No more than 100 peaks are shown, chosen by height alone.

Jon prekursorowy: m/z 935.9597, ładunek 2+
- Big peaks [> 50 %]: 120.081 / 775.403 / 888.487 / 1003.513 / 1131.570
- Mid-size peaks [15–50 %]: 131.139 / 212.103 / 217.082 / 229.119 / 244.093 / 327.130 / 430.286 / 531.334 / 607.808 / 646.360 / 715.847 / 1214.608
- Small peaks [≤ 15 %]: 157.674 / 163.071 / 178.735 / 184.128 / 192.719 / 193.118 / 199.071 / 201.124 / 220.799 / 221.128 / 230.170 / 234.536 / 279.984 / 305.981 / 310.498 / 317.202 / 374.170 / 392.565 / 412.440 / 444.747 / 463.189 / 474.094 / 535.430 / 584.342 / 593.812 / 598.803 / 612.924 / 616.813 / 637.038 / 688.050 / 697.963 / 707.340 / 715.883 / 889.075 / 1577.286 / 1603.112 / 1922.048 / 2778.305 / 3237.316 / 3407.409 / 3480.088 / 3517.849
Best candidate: [+229.1629]-SITDELDQTFSELSG
P(correct): 99%
Modified residues: a TMT 6/10/11-plex tag on the N-terminus; Theoretical neutral mass: 1869.9047 Da; Precursor error: +0.1 ppm; Bond coverage: 9 of 14; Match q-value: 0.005; Observed mass: 1869.905 Da; Residues whose order the peaks leave open: T9-L13, S14-G15
Labelled peaks:
120.081	imm. F
131.139	reporter
163.071	y(2)
199.071	int(TD-18)
201.124	int(LS)
217.082	int(TD)
229.119	int(LD)
230.170	whole tag
244.093	int(DQ)
317.202	b(1)
430.286	b(2)
531.334	b(3)
646.360	b(4)
775.403	b(5)
888.487	b(6)
1003.513	b(7)
1131.570	b(8)
1214.608	b(9)-18

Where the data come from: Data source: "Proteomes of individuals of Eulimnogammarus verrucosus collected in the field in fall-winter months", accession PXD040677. Experimental condition: organism: Eulimnogammarus verrucosus; material: whole body; setting: lake littoral, field collected. enzyme=trypsin. The mass spectrometer used for acquisition was Q Exactive HF. Fragment m/z values are singly charged equivalents where a charge could be assigned, and as recorded otherwise.